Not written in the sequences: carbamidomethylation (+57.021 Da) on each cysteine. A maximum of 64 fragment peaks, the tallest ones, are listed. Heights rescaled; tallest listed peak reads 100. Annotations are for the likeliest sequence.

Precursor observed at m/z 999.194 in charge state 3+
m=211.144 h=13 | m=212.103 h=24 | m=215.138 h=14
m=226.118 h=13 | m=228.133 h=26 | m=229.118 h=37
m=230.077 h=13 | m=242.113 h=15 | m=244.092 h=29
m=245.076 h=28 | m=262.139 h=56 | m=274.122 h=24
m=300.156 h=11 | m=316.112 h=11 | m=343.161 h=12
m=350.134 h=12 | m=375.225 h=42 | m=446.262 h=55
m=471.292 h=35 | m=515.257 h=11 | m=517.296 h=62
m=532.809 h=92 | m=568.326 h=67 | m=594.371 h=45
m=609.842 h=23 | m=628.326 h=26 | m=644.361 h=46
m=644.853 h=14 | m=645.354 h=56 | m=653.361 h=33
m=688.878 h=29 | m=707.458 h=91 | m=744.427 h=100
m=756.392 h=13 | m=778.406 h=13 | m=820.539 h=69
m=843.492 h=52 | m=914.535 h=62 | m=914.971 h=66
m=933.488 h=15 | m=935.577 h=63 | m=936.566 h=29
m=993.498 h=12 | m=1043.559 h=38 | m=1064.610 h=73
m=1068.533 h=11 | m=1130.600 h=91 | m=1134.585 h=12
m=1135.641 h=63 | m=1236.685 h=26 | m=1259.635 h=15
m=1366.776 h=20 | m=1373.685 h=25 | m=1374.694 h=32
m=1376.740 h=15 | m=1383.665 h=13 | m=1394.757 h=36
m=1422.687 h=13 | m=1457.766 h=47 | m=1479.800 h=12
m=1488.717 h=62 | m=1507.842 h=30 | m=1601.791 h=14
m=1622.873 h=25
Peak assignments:
262.14  y2
375.23  y3
446.26  y4
517.30  y5
645.35  y6
744.43  y7
843.49  y8
914.54  y9
1043.56  y10
1130.60  y11
1259.64  y12
1373.69  y13
1488.72  y14
1601.79  y15
594.37  b5
707.46  b6
820.54  b7
935.58  b8
1064.61  b9
532.81  b9++
1135.64  b10
568.33  b10++
1236.69  b11
1394.76  b13
1507.84  b14
1622.87  b15
933.49  b17++
628.33  y6-NH3
609.84  b11-H2O++
653.36  b12-H2O++
1376.74  b13-H2O
688.88  b13-H2O++
1068.53  b20-NH3++
993.50  precursor-NH3+++
212.10  internal-PN
228.13  internal-NI
229.12  internal-LD
230.08  internal-DN
244.09  internal-NE
245.08  internal-DE
300.16  internal-ALD
316.11  internal-DEA
343.16  internal-LDN
1374.69  y13 M+1
Candidates, best first:
  RPNILILDEATSALDNESEAVVQAAIDK | 99%
Mods: none; Theoretical neutral mass: 2994.5510 Da; Cleavages seen: 21 of 27; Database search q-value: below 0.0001; From protein: ABC transporter (PHATRDRAFT_21548, B7G341); Organism: Phaeodactylum tricornutum; Order not fixed by the main ion series: R1-L5, S12-A13, D27-K28

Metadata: Sample: Phaeodactylum tricornutum. Cells grown in Mf medium, then 3 days iron-deficient ± 1 µM Ga(III)-DFCH; sonication with digitonin, acetone precipitation, trypsin digestion, ZipTip desalting; nanoLC C18 50 cm, 2 h gradient, Q Exactive Plus, HCD Top20 DDA. Digestion: trypsin. These spectra were measured on Q Exactive Plus.